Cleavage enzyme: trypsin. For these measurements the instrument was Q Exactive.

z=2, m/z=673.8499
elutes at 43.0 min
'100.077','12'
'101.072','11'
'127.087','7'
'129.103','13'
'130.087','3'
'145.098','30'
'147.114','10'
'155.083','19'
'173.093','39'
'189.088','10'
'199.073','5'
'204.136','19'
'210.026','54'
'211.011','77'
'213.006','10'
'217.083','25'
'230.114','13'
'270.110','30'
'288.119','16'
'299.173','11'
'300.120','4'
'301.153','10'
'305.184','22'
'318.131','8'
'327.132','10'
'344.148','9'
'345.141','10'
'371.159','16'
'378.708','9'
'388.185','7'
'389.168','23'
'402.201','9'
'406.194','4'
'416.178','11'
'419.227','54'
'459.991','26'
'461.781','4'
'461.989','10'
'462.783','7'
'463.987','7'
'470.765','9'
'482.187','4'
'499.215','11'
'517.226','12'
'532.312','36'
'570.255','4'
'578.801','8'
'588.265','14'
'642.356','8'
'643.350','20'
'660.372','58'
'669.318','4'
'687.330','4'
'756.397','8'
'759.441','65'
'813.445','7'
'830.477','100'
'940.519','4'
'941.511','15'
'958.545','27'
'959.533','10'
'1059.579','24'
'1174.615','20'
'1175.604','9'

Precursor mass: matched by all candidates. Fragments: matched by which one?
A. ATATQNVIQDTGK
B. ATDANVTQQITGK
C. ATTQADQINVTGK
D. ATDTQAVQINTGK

Answer: D
The matched b and y ions number 5 for A, 7 for B, 8 for C and 17 for D.

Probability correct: 0.99
Peaks accounted for: 101.072: immonium Q, 129.103: y1-H2O, 130.087: y1-NH3, 145.098: a2, 147.114: y1, 155.083: b2-H2O, 173.093: b2, 189.088: int(TD-CO), 199.073: int(TD-H2O), 204.136: y2, 217.083: int(TD), 230.114: int(TQ), 270.110: b3-H2O, 288.119: b3, 299.173: int(QAV), 300.120: int(TDT-H2O), 301.153: int(TQA), 305.184: y3, 318.131: int(TDT), 327.132: int(DTQ-H2O), 345.141: int(DTQ), 371.159: b4-H2O, 389.168: b4, 402.201: y4-NH3, 416.178: int(DTQA), 419.227: y4, 470.765: y9-H2O^2, 499.215: b5-H2O, 517.226: b5, 532.312: y5, 570.255: b6-H2O, 578.801: y11-H2O^2, 588.265: b6, 642.356: y6-H2O, 643.350: y6-NH3, 660.372: y6, 669.318: b7-H2O, 687.330: b7, 759.441: y7, 813.445: y8-NH3, 830.477: y8, 940.519: y9-H2O, 941.511: y9-NH3, 958.545: y9, 1059.579: y10, 1174.615: y11